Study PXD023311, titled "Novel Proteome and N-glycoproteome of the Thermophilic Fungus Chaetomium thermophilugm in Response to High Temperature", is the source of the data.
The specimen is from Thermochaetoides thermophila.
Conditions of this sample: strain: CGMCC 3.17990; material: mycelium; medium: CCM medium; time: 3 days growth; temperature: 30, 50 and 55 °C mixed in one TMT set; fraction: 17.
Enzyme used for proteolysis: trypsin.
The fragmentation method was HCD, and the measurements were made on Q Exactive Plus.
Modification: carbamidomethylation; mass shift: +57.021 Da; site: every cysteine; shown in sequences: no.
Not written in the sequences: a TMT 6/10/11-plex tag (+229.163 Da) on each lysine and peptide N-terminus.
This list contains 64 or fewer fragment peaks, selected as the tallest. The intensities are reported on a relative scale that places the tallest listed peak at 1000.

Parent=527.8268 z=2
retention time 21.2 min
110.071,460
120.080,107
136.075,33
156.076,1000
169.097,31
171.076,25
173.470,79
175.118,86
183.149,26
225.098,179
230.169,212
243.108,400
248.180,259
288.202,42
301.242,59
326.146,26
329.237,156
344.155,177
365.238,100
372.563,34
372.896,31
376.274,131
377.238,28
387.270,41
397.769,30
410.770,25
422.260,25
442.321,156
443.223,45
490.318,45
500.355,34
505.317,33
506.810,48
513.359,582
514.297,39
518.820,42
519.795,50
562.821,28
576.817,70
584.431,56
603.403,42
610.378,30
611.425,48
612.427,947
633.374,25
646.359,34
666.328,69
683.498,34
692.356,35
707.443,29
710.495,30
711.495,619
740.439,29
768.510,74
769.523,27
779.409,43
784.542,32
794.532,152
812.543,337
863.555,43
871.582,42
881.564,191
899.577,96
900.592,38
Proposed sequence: VLAVVTSH 99%
Monoisotopic mass: 1053.6385 Da | Backbone bonds with an ion: 7 of 7 | Protein: Dl-glycerol-3-phosphatase-like protein (CTHT_0059930, G0SEW4) | Taxon: Chaetomium thermophilum | Observed mass: 1053.639 Da
Explained peaks: [(156.076, "y1"), (612.427, "b4"), (711.495, "b5"), (513.359, "b3"), (110.071, "imm. H"), (243.108, "y2"), (812.543, "b6"), (230.169, "whole tag"), (881.564, "b7-H2O"), (225.098, "y2-H2O"), (344.155, "y3"), (329.237, "b1"), (442.321, "b2"), (794.532, "b6-H2O"), (899.577, "b7"), (301.242, "a1"), (584.431, "a4"), (443.223, "y4"), (871.582, "a7"), (518.820, "precursor-H2O++"), (683.498, "a5"), (784.542, "a6"), (326.146, "y3-H2O")]